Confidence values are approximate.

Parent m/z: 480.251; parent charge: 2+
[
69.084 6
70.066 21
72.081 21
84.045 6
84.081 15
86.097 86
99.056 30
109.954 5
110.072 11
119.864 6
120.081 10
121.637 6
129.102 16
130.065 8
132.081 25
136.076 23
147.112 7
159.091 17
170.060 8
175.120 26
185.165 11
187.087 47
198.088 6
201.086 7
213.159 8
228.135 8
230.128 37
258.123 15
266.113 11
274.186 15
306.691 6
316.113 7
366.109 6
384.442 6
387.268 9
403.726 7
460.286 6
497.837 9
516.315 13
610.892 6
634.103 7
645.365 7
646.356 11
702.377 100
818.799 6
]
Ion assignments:
175.120  y1
274.186  y2
387.268  y3
516.315  y4
645.365  y5
702.377  y6
258.123  b2
230.128  a2
185.165  int(IV-CO)
213.159  int(IV)
316.113  int(GEE)
72.081  imm. V
84.045  imm. E-H2O
86.097  imm. L/I
159.091  imm. W
Likeliest peptide: AWGEEIVR (0.99)
Modified residues: none
Chemical formula: C43H66N12O13
Calculated monoisotopic mass: 958.4872 Da
Explained intensity: 52%
Backbone bonds with an ion: 6 of 7
Order not shown by the fragments: A1-W2

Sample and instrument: The sample was prepared from Aspergillus brasiliensis CBS 101740. The sample: strain: CBS 101740; material: conidia; treatment: pulsed light; dose: 1.24 J/cm2. Protein digestion was performed with trypsin. Note that the instrument was Q Exactive HF.